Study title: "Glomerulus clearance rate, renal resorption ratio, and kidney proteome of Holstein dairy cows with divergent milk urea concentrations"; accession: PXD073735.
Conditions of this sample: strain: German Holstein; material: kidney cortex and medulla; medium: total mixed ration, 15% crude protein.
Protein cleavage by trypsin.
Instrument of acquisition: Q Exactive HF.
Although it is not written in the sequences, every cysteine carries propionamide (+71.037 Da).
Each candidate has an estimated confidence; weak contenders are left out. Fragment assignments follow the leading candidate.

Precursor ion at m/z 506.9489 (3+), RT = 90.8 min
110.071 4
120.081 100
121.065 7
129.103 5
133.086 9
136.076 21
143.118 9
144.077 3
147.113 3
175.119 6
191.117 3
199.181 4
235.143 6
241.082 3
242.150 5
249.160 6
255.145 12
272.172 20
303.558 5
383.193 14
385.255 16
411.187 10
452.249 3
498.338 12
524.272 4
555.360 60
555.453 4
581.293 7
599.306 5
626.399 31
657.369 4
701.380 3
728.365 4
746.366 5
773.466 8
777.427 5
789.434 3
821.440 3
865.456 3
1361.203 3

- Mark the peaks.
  [(175.119, "y1 +R"), (272.172, "y2 +P"), (385.255, "y3 +I"), (498.338, "y4 +L"), (555.360, "y5 +G"), (626.399, "y6 +A"), (773.466, "y7 +F"), (599.306, "b6"), (746.366, "b7 +F"), (255.145, "y2-NH3"), (241.082, "b2-H2O"), (411.187, "b4-H2O"), (524.272, "b5-H2O"), (581.293, "b6-H2O"), (728.365, "b7-H2O"), (242.150, "int. AGL"), (120.081, "F immonium")]

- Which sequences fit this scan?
  EEGILGFFAGLIPR - secure